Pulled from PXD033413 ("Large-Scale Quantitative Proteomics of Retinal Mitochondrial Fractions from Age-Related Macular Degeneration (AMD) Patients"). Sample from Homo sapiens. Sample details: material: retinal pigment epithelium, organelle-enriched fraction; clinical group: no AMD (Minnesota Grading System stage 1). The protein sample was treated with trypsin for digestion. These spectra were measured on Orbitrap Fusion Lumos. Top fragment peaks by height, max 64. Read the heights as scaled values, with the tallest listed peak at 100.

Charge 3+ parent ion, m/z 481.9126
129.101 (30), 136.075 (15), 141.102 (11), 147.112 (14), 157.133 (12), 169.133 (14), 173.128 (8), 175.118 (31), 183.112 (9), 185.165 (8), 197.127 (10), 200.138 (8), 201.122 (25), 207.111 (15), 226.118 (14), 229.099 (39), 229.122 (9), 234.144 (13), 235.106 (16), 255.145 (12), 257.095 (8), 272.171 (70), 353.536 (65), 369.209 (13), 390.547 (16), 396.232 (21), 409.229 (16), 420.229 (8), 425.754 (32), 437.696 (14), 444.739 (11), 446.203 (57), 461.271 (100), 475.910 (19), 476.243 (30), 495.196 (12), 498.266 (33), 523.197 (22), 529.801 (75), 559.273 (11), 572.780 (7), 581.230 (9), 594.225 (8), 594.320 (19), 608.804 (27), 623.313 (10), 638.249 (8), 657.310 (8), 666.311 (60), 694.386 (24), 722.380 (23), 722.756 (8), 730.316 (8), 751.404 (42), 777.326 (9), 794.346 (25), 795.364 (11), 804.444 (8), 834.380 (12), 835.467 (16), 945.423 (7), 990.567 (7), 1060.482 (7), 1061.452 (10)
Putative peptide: C[Pyro-carbamidomethyl]LEHALTARHPR, favoured, 75%
Assignments:
- 175.12: y1
- 229.10: a2
- 255.15: y2-NH3
- 257.10: b2
- 272.17: y2
- 353.54: y9+++
- 369.21: y6++
- 409.23: y3
- 425.75: y7++
- 461.27: y8++
- 475.91: prec-H2O+++
- 476.24: prec-NH3+++
- 523.20: b4
- 529.80: y9++
- 594.23: b5
- 594.32: y10++